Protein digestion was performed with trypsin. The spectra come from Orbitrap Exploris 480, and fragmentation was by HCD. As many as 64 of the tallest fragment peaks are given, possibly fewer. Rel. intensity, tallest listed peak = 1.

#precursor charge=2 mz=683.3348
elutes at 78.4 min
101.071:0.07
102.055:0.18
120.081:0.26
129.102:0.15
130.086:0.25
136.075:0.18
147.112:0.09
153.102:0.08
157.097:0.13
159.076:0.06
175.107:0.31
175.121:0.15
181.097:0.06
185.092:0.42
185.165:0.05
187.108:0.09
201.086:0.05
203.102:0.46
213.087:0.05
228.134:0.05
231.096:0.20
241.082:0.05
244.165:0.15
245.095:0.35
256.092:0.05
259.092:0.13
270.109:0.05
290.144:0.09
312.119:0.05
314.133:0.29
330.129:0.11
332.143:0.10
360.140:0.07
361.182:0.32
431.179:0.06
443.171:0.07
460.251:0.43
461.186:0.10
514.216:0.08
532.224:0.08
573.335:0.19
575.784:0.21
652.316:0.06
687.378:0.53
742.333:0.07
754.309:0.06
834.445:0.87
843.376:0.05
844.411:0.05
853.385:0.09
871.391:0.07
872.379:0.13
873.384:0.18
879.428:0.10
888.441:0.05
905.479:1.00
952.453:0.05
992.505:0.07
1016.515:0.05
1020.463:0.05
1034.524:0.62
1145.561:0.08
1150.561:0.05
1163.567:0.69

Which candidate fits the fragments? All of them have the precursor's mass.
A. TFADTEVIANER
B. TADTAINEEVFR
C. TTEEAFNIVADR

Select C (TTEEAFNIVADR).

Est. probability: 0.99
Labelled peaks: [(102.055, "imm. E"), (120.081, "imm. F"), (175.107, "a2"), (175.121, "y1"), (185.092, "b2-H2O"), (201.086, "internal EA"), (203.102, "b2"), (213.087, "internal TE-H2O"), (228.134, "internal NI"), (231.096, "internal TE"), (241.082, "internal EE-H2O"), (259.092, "internal EE"), (290.144, "y2"), (312.119, "internal EEA-H2O"), (314.133, "b3-H2O"), (330.129, "internal EEA"), (332.143, "b3"), (360.140, "internal TEE"), (361.182, "y3"), (431.179, "internal TEEA"), (443.171, "b4-H2O"), (460.251, "y4"), (461.186, "b4"), (514.216, "b5-H2O"), (532.224, "b5"), (573.335, "y5"), (687.378, "y6"), (834.445, "y7"), (905.479, "y8"), (1016.515, "y9-H2O"), (1034.524, "y9"), (1145.561, "y10-H2O"), (1163.567, "y10")]